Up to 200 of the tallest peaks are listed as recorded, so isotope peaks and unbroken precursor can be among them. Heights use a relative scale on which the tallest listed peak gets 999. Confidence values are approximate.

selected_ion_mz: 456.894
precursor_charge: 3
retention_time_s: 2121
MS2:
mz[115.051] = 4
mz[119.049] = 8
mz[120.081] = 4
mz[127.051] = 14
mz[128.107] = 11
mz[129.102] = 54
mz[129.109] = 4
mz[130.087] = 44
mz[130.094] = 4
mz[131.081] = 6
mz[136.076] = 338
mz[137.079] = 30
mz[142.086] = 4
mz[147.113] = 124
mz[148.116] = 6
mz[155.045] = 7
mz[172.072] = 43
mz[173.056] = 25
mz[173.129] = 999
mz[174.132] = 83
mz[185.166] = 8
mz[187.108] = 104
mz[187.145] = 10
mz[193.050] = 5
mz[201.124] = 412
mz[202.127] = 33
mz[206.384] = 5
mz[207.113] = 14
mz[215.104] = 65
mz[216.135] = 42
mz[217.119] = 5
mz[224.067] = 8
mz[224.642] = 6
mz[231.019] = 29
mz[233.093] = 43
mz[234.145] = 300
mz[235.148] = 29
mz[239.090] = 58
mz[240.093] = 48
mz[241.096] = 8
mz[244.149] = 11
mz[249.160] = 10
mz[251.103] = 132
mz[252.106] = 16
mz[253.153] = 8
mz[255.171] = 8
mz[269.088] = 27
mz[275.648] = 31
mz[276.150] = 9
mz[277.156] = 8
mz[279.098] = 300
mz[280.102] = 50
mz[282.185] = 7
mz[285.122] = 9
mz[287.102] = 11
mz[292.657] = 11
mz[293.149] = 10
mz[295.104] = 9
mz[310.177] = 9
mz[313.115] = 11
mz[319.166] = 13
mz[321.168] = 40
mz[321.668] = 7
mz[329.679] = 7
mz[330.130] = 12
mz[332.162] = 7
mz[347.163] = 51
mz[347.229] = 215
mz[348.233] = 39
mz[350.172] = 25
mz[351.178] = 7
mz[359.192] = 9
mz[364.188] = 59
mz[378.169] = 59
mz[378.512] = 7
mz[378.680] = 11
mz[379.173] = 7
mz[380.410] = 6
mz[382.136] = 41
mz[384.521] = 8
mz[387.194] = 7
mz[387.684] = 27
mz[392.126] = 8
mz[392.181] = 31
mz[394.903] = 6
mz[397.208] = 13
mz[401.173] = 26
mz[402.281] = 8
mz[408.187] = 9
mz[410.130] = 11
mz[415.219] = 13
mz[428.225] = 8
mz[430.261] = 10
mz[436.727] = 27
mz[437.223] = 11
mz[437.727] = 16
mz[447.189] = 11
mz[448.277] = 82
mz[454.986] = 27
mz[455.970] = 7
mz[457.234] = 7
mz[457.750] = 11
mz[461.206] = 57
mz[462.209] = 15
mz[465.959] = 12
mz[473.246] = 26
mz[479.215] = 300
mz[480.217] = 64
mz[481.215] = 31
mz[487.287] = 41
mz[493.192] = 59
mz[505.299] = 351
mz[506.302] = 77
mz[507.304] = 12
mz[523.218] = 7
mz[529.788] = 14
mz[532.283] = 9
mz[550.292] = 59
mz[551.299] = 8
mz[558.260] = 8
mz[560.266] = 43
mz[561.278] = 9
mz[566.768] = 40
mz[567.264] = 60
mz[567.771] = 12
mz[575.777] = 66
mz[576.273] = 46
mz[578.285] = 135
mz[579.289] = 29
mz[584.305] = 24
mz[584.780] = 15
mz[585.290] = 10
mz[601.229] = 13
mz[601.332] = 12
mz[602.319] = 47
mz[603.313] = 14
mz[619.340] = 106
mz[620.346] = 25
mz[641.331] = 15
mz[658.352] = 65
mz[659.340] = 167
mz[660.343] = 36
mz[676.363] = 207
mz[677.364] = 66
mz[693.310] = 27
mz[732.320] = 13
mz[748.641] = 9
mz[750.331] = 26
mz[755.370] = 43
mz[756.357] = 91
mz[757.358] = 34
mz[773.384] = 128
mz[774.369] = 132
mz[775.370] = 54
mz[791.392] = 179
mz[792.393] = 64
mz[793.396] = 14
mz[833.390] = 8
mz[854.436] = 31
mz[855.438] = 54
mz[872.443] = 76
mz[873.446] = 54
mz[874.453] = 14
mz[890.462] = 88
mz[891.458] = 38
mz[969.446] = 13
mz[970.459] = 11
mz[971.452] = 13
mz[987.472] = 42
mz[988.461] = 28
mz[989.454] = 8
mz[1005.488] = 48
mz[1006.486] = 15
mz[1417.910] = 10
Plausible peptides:
1. SLYDVDGNGTISK 99%
Modifications: none | Elemental formula: C58H93N15O23 | Monoisotopic mass: 1367.6569 Da | Share of listed intensity explained: 82% | Bond coverage: 11 of 12 | From protein: Recoverin (RCVRN, P35243) | Neutral mass: 1367.660 Da | Order not shown by the fragments: S1-L2
Assignments: y1-H2O = 129.102; y1-NH3 = 130.087; Y immonium = 136.076; Y immonium isotope = 137.079; y1 = 147.113; y1 isotope = 148.116; internal GN = 172.072; internal DG = 173.056; a2 = 173.129; a2 isotope = 174.132; internal DV-CO = 187.108; b2 = 201.124; b2 isotope = 202.127; internal DV = 215.104; y2-H2O = 216.135; y2-NH3 = 217.119; y4++ = 224.642; y2 = 234.145; y2 isotope = 235.148; y5-H2O++ = 244.149; internal LY-CO = 249.160; internal YD-CO = 251.103; internal YD-CO isotope = 252.106; y5++ = 253.153; internal LY = 277.156; internal YD = 279.098; internal YD isotope = 280.102; internal DGN = 287.102; y6++ = 310.177; y7-H2O++ = 329.679; internal DVD = 330.130; y3 = 347.229; y3 isotope = 348.233; internal GTIS = 359.192; b3 = 364.188; internal YDV = 378.169; internal YDV isotope = 379.173; y8-H2O++ = 387.194; y8-NH3++ = 387.684; internal LYD = 392.181; y9-H2O++ = 436.727; y9-NH3++ = 437.223; y4 = 448.277; b4-H2O = 461.206; b4-H2O isotope = 462.209; b4 = 479.215; b4 isotope = 480.217; y5-H2O = 487.287; internal YDVD = 493.192; y5 = 505.299; y5 isotope = 506.302; y5 2nd isotope = 507.304; a5 = 550.292; a5 isotope = 551.299; y11-H2O++ = 575.777; y11-H2O++ isotope = 576.273; b5 = 578.285; b5 isotope = 579.289; y11++ = 584.780; y6-H2O = 601.332; y6-NH3 = 602.319; y6 = 619.340; y6 isotope = 620.346; y7-H2O = 658.352; y7-NH3 = 659.340; y7-NH3 isotope = 660.343; y7 = 676.363; y7 isotope = 677.364; b6 = 693.310; b7-H2O = 732.320; b7 = 750.331; y8-H2O = 773.384; y8-NH3 = 774.369; y8-NH3 isotope = 775.370; y8 = 791.392; y8 isotope = 792.393; y8 2nd isotope = 793.396; y9-H2O = 872.443; y9-H2O isotope = 873.446; y9-H2O 2nd isotope = 874.453; y9 = 890.462; y9 isotope = 891.458; y10-H2O = 987.472; y10-NH3 = 988.461; y10 = 1005.488; y10 isotope = 1006.486

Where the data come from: Sampled organism(s): Homo sapiens. Note that fragmentation was by HCD.